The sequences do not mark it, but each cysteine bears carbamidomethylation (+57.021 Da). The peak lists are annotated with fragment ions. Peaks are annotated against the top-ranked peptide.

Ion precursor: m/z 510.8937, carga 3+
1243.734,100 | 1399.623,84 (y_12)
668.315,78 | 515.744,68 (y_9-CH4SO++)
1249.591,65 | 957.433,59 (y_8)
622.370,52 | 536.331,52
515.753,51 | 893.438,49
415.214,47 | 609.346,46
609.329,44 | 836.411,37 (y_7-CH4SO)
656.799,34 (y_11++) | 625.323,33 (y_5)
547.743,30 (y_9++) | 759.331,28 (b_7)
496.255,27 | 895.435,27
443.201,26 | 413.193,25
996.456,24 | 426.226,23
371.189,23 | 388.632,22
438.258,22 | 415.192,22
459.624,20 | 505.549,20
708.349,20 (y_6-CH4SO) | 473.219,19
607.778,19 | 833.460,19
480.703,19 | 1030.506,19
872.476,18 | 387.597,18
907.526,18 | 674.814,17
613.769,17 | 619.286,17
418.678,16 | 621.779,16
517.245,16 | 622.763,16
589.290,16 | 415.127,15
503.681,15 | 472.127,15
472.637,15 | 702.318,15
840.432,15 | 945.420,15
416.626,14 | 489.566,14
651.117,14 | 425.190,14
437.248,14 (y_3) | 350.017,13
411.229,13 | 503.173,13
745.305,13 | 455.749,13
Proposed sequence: MSAFHGQM(ox)GMYVR [95%] or MSAFHGQMGM(ox)YVR [5%]
Too few site-determining ions to place the modification firmly.
Modified residues: oxidation on M8 | Chemical formula: C65H99N19O18S3 | Mass error: +1.0 ppm | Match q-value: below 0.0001 | From protein: Probable glycine dehydrogenase (decarboxylating) subunit 2 (gcvPB, Q9A354) | Residues whose order the peaks leave open: A3-F4, G6-Q7, G9-M10, Y11-R13

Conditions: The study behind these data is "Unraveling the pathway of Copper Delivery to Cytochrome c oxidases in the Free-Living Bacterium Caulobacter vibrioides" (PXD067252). Taxonomy: Caulobacter vibrioides NA1000. Conditions of this sample: strain: NA1000; material: whole cells. Protease for the digest: trypsin. What were the spectra measured on? timsTOF Pro.